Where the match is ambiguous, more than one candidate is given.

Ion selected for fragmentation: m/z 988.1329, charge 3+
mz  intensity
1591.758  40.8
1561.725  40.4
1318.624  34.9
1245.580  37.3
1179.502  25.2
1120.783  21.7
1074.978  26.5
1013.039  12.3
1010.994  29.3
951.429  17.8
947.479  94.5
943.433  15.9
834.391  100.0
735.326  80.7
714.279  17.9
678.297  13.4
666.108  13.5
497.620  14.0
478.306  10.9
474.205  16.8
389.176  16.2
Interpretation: NPDFLEQVSSHFGQSDNIIVGC(cam)QSGGR(me)
Posterior probability: 0.35
Precursor neutral mass: 2961.377 Da
Annotation:
  474.205 b4
  678.297 y6
  735.326 y7
  834.391 y8
  947.479 y9
  1318.624 y24^2
  1561.725 y15

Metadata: Sample source (organism): Arabidopsis thaliana. The sample: material: rosette leaf, StrepTactin affinity eluate. The digest was prepared with trypsin. Spectra were acquired on Q Exactive.